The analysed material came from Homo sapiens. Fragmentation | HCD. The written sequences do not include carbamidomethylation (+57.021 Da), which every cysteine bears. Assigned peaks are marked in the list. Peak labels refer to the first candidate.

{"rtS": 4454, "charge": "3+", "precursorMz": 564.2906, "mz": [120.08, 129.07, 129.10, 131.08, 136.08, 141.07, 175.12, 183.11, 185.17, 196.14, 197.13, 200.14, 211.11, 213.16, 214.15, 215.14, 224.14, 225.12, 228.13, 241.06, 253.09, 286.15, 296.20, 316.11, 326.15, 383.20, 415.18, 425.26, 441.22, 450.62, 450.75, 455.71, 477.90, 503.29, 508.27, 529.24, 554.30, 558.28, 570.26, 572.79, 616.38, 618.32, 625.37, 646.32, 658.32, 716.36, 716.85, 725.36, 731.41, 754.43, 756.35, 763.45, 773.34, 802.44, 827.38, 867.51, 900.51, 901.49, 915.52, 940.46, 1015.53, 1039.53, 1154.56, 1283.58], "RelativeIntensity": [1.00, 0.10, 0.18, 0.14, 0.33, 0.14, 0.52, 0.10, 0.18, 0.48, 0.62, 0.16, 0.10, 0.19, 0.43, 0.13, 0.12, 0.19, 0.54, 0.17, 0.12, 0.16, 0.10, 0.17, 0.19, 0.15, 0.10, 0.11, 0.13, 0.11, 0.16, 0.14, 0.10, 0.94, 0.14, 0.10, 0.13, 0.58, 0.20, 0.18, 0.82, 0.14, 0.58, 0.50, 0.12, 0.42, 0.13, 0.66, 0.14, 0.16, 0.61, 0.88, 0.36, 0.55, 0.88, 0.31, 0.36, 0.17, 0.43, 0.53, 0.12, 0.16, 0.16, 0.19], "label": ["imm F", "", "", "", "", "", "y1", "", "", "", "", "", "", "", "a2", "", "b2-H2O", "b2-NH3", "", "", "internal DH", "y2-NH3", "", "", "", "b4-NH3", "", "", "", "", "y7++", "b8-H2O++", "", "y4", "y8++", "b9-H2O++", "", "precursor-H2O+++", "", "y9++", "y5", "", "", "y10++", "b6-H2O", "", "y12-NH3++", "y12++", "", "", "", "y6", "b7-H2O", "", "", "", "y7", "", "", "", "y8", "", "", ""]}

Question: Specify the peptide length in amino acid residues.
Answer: The peptide is 14 residues long.

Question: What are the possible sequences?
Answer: QLGTFEDHFLSLQR
Conf.: very high
Alternative assignments: none

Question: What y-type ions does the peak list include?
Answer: y1, y4, y5, y6, y7, y8, y9, y10 and y12.